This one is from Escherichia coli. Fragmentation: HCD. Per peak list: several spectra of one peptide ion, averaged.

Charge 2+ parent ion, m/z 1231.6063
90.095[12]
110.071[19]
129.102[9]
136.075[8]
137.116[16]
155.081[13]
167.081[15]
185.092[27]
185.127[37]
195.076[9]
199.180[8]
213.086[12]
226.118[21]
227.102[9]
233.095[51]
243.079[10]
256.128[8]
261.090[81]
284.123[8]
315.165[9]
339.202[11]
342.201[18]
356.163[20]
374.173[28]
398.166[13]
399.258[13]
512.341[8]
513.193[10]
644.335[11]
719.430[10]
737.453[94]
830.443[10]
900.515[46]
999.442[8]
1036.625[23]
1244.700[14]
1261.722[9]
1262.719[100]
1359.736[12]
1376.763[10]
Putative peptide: EMLLDAM[+57.0215]ENPEK[+57.0215]YPQLTIR[+57.0215]
ID confidence: 40%
Other contenders: EMLLDAM[+57.0215]ENPE[+57.0215]KYPQLTIR[+57.0215] 5%; another sequence or form 55%
Same sequence; the site is what is uncertain.
Fragment assignments (top candidate):
* 136.075 = imm Y
* 233.095 = a2
* 243.079 = b2-18
* 261.090 = b2
* 339.202 = internal PQL
* 342.201 = internal LLD
* 356.163 = b3-18
* 374.173 = b3
* 1244.700 = y9-17
* 1261.722 = y9